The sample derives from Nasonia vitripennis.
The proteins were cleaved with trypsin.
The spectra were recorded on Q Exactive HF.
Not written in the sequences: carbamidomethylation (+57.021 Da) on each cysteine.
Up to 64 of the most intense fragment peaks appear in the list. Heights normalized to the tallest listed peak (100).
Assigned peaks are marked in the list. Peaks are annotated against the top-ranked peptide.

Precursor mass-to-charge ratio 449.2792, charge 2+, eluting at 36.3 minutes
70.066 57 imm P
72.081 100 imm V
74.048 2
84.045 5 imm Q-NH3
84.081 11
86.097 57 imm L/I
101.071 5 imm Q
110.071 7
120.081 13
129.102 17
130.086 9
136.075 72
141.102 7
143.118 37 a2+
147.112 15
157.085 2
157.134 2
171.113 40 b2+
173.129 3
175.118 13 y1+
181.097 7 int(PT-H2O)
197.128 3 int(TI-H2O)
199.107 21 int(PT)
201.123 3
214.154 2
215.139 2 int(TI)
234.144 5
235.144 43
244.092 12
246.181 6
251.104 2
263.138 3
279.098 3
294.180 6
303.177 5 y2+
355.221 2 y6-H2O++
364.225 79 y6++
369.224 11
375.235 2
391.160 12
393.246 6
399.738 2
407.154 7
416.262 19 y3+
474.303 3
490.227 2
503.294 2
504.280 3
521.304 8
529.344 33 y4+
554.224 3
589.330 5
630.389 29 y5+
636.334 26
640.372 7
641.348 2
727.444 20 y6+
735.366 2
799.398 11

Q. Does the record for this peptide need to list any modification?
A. Negative.

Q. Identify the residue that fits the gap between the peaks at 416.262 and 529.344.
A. The separation is 113.082, consistent with leucine or isoleucine (L/I) at residue mass 113.084.

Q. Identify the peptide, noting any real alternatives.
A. VAPTILQR
ID confidence: very strong
Other contenders: none found
Probable co-eluting peptide: VYDQFVK, charge 2, m/z 449.74; its peaks: 147.11 y1+, 246.18 y2+, 263.14 b2+, 393.25 y3+, 521.30 y4+, 636.33 y5+, 799.40 y6+